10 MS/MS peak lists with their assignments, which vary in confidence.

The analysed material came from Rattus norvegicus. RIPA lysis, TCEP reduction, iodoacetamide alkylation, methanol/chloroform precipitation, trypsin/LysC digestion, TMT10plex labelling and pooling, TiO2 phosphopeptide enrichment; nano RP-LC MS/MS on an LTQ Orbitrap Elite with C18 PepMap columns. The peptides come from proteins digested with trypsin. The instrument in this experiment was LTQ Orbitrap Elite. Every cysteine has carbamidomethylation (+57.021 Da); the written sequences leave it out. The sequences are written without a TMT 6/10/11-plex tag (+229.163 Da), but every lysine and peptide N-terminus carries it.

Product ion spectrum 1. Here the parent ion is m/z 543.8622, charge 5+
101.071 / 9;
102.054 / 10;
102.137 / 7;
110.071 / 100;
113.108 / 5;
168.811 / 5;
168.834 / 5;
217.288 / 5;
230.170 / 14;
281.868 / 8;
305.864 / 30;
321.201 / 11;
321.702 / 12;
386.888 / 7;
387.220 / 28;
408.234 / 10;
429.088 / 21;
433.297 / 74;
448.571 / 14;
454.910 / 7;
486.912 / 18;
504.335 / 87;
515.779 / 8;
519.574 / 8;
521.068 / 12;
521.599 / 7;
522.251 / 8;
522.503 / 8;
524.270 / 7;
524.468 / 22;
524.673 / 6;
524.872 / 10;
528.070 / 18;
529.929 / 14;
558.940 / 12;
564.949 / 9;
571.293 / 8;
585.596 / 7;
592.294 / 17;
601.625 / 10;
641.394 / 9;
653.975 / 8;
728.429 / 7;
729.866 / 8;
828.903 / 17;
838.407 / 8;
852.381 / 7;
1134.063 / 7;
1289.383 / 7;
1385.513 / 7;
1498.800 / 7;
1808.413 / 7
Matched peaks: immonium Q (101.071), immonium E (102.054), immonium H (110.071), intact tag (230.170), b4+++ (305.864), y4++ (321.201), b6+++ (387.220), y6++ (408.234), y2 (433.297), y3 (504.335), y8++ (515.779), b9+++ (519.574), precursor-H3PO4^5 (524.270), precursor-H3PO4^5 isotope (524.468), precursor-H3PO4^5 2nd isotope (524.673), precursor-H3PO4^5 3rd isotope (524.872), y9-H2O++ (571.293), y4 (641.394), y5 (728.429), b9-H3PO4++ (729.866)
Proposed peptides: {"GRKDEDS[Phospho]DDESQSSHAGK": "95%"}
Theoretical neutral mass: 2714.2753 Da

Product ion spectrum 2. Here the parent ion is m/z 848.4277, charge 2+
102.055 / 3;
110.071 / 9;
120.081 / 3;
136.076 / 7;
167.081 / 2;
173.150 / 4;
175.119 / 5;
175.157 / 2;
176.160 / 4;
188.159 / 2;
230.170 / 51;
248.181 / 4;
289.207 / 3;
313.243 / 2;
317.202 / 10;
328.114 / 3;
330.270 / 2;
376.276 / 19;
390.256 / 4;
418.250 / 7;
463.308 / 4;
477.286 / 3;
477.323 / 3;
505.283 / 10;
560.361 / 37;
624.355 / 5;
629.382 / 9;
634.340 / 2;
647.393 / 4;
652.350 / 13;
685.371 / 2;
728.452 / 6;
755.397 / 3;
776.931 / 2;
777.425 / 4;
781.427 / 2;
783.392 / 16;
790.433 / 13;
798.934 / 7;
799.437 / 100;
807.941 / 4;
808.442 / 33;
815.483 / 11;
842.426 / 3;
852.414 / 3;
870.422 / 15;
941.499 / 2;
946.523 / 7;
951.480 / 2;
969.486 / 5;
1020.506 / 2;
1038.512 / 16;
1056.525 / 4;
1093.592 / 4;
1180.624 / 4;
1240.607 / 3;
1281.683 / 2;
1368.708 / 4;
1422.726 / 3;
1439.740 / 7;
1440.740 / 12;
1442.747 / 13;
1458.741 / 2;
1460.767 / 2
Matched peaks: immonium F (120.081), intact tag (230.170), a1 (289.207), b1 (317.202), y1 (376.276), a2 (390.256), b2 (418.250), y2 (463.308), a3 (477.286), b3 (505.283), y3 (560.361), a4 (624.355), y4-H3PO4 (629.382), b4-H2O (634.340), b4 (652.350), y5-H3PO4 (728.452), a5 (755.397), b5 (783.392), precursor-H3PO4++ (799.437), y6-H3PO4 (815.483), a6 (842.426), b6-H2O (852.414), b6 (870.422), a7 (941.499), y7-H3PO4 (946.523), b7-H2O (951.480), b7 (969.486), b8-H3PO4 (1038.512), y8-H3PO4 (1093.592), y9-H3PO4 (1180.624), y10-H3PO4 (1281.683)
Proposed peptides: {"STSFMSVS[Phospho]PSK": "99%"}
Theoretical neutral mass: 1694.8356 Da

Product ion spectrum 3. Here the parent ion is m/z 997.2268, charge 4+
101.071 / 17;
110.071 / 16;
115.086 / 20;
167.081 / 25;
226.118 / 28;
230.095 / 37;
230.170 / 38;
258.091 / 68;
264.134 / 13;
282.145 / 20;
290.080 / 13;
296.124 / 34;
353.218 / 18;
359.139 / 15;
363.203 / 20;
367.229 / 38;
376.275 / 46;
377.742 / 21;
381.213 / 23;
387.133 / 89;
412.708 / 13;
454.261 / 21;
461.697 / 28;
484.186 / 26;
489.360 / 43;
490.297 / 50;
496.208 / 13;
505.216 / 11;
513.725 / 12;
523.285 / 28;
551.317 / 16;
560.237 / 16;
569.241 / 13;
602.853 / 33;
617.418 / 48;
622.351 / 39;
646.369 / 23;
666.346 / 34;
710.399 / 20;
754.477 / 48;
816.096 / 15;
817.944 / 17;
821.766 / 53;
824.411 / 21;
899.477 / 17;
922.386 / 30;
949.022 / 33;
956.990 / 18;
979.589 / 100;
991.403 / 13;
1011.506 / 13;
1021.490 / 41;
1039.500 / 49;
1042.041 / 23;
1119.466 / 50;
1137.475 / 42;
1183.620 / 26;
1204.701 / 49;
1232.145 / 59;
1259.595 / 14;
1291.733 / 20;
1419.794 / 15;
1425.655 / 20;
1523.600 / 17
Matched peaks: immonium Q (101.071), immonium H (110.071), internal QP (226.118), internal PC-CO (230.095), intact tag (230.170), internal PC (258.091), internal PPS-H2O (264.134), internal PPS (282.145), internal CE (290.080), b1 (367.229), y1 (376.275), y4++ (377.742), internal PPSV (381.213), internal PCE (387.133), b6-H3PO4++ (412.708), b2 (454.261), b6++ (461.697), internal PCEP (484.186), y2 (489.360), y6++ (490.297), b7-H2O++ (496.208), b7++ (505.216), b3-H3PO4 (523.285), internal PPSVGI (551.317), b8-H2O++ (560.237), b8++ (569.241), y8++ (602.853), y3 (617.418), b4-H3PO4 (622.351), y9++ (646.369), y11++ (710.399), y4 (754.477), y13++ (817.944), y21+++ (821.766), b6-H3PO4 (824.411), y14++ (899.477), b6 (922.386), y15++ (956.990), y6 (979.589), b7-H2O (991.403), b8-H3PO4 (1039.500), y17++ (1042.041), b8-H2O (1119.466), b8 (1137.475), y20++ (1183.620), y8 (1204.701), y21++ (1232.145), y9 (1291.733), y11 (1419.794), b11 (1523.600)
Proposed peptides: {"HSS[Phospho]VSDSQPCEPPSVGIDYSQGASPQPQHQLK": "75%", "HSSVS[Phospho]DSQPCEPPSVGIDYSQGASPQPQHQLK": "20%"}
Localization is not certain.

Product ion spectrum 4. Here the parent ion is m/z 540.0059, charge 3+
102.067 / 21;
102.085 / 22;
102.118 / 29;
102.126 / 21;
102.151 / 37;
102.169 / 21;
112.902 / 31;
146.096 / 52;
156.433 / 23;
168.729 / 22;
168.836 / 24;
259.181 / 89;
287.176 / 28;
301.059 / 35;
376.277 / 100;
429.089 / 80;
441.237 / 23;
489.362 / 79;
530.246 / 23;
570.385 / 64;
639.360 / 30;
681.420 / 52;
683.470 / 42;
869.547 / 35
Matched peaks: y1 (376.277), y2 (489.362), b3 (570.385), b4 (683.470), b6 (869.547)
Proposed peptides: {"LVQLADM[Oxidation]LLK": "99%"}
Theoretical neutral mass: 1616.9941 Da

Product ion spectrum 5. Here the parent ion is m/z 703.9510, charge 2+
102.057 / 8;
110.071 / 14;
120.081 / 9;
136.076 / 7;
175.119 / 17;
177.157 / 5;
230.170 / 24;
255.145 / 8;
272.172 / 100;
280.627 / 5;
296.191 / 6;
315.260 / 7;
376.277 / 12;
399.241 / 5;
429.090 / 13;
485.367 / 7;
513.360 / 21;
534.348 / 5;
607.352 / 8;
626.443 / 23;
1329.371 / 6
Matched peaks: y1 (175.119), intact tag (230.170), y2-NH3 (255.145), y2 (272.172), a1 (315.260), a3 (485.367), b3 (513.360), b4 (626.443)
Proposed peptides: {"LGLIPILADPR": "90%"}
Theoretical neutral mass: 1405.8860 Da

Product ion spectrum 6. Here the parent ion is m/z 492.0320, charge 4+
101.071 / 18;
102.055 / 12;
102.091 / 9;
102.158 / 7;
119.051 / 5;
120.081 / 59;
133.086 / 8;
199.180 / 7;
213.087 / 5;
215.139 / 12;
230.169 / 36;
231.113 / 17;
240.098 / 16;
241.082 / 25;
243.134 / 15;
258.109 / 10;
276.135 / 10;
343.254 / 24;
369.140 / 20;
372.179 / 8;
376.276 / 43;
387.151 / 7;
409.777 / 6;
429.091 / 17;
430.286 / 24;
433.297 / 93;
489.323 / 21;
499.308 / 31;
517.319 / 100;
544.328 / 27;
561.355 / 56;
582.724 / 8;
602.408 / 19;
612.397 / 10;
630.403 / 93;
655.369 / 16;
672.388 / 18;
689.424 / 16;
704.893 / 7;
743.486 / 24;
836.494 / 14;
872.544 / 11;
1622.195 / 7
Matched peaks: immonium Q (101.071), immonium E (102.055), immonium F (120.081), internal LE-CO (215.139), intact tag (230.169), internal EQ-H2O (240.098), internal LE (243.134), internal EQ (258.109), internal QF (276.135), b1 (343.254), internal EEQ-H2O (369.140), internal LEE (372.179), y1 (376.276), internal EEQ (387.151), b2 (430.286), y2 (433.297), a3 (489.323), b3-H2O (499.308), b3 (517.319), y3-NH3 (544.328), y3 (561.355), a4 (602.408), b4-H2O (612.397), b4 (630.403), y4-NH3 (672.388), b5 (743.486)
Proposed peptides: {"ISSLLEEQFQQGK": "99%"}
Theoretical neutral mass: 1964.0984 Da

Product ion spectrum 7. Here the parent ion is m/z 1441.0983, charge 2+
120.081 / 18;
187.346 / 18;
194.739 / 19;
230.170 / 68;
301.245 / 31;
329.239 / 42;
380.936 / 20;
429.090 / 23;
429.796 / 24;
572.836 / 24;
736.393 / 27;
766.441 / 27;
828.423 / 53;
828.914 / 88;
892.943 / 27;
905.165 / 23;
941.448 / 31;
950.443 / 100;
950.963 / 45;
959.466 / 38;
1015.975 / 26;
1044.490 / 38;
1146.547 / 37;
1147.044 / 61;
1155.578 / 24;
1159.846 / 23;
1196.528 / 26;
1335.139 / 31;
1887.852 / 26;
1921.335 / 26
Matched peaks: -
Proposed peptides: no peptide assigned

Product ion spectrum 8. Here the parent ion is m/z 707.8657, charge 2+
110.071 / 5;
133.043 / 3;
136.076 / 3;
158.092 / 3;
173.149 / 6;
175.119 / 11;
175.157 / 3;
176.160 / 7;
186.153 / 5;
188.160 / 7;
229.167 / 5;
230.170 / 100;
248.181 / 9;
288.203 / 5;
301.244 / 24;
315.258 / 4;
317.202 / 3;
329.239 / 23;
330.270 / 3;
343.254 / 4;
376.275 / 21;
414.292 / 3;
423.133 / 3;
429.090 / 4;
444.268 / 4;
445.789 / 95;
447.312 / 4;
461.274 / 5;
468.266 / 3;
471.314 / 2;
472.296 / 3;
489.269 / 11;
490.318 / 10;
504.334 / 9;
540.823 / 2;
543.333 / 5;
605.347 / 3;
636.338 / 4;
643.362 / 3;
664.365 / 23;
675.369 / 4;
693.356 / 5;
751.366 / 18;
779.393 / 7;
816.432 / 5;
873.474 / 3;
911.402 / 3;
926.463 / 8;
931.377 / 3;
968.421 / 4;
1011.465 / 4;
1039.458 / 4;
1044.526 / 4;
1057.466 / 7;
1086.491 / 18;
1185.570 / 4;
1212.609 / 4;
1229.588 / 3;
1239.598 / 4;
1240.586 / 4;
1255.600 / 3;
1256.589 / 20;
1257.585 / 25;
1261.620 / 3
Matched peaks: immonium C(cam) (133.043), intact tag (230.170), a1 (301.244), b1 (329.239), y1 (376.275), internal CFD (423.133), y2 (447.312), a2 (461.274), b2 (489.269), y3 (504.334), b3 (636.338), y4 (664.365), b4 (751.366), y5 (779.393), b5 (911.402), y6 (926.463), b6 (968.421), a7 (1011.465), b7 (1039.458), y7 (1086.491)
Proposed peptides: {"VCFDCGAK": "99%"}
Theoretical neutral mass: 1413.7150 Da

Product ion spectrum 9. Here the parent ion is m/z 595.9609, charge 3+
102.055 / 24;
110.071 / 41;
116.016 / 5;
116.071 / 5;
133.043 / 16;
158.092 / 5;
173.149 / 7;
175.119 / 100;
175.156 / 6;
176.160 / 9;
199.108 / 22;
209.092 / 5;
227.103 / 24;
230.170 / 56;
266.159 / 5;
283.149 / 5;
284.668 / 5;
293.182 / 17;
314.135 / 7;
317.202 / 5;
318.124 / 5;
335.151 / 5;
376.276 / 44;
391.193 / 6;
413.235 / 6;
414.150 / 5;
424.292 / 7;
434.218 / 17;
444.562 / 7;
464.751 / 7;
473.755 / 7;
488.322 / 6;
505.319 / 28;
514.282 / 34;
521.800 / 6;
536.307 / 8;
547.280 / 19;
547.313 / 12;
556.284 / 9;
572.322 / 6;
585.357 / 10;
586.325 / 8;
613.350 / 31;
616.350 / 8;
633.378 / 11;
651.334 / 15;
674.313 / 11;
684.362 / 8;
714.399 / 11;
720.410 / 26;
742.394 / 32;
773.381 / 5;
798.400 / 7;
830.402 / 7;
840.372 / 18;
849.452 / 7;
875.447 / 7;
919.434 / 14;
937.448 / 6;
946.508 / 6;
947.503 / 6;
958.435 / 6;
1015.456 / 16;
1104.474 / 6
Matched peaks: immonium E (102.055), intact tag (230.170), internal PES (314.135), b1 (317.202), y1 (376.276), y6-H2O++ (464.751), y6++ (473.755), y2 (505.319), b3-H3PO4 (514.282), b4-H3PO4 (613.350), y3-NH3 (616.350), y3 (633.378), y4 (720.410), b5-H3PO4 (742.394), b5 (840.372), y5 (849.452), y6 (946.508), y6 isotope (947.503)
Proposed peptides: {"SQS[Phospho]VEPESQEK": "98%"}
Theoretical neutral mass: 1784.8599 Da

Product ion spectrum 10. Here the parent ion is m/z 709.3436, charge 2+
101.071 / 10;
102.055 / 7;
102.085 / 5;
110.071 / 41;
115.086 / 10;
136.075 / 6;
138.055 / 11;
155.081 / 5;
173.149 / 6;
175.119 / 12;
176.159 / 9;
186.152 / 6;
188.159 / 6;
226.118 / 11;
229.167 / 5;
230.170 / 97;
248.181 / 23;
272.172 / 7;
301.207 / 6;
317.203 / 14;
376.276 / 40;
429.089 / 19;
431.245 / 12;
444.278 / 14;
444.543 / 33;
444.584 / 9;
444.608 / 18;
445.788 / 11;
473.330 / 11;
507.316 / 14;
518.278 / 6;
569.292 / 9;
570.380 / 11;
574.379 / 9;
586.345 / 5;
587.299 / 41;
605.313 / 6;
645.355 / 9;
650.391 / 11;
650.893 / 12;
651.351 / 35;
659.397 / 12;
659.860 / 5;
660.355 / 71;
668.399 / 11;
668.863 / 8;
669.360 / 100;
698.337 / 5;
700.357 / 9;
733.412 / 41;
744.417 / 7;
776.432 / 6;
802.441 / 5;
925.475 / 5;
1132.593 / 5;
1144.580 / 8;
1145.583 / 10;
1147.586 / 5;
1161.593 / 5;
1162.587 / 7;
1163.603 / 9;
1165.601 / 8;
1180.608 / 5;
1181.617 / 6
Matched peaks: immonium E (102.055), intact tag (230.170), b1 (317.203), y1 (376.276), b2 (431.245), y2 (507.316), b3 (518.278), b4-H3PO4 (587.299), precursor-H3PO4++ (660.355), y4 (733.412)
Proposed peptides: {"SNSS[Phospho]PEMK": "99%"}
Theoretical neutral mass: 1416.6726 Da